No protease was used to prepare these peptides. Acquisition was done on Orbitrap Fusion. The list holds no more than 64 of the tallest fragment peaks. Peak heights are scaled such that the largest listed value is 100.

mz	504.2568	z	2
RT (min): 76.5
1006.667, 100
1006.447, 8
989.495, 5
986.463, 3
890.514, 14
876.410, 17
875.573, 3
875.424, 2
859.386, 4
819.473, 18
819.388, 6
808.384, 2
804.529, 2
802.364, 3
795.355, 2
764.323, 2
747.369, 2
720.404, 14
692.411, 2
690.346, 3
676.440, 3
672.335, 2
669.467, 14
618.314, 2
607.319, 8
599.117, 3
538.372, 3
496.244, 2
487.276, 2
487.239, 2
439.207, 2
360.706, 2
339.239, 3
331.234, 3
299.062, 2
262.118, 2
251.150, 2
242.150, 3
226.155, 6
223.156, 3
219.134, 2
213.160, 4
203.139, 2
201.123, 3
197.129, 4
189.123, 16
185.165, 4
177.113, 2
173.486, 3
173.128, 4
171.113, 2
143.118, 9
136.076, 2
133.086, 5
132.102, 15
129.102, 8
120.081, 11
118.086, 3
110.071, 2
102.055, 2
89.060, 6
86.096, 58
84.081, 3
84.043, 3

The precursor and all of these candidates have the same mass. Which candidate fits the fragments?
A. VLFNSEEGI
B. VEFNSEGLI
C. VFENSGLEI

A, which is VLFNSEEGI.

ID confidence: very likely, 95%
Matched peaks: 86.096: imm. L/I | 876.410: b8 | 189.123: y2 | 132.102: y1 | 120.081: imm. F | 819.388: b7 | 185.165: a2 | 859.386: b8-NH3 | 213.160: b2 | 84.043: imm. E-H2O | 802.364: b7-NH3 | 690.346: b6 | 102.055: imm. E | 171.113: y2-H2O | 795.355: y7 | 672.335: b6-H2O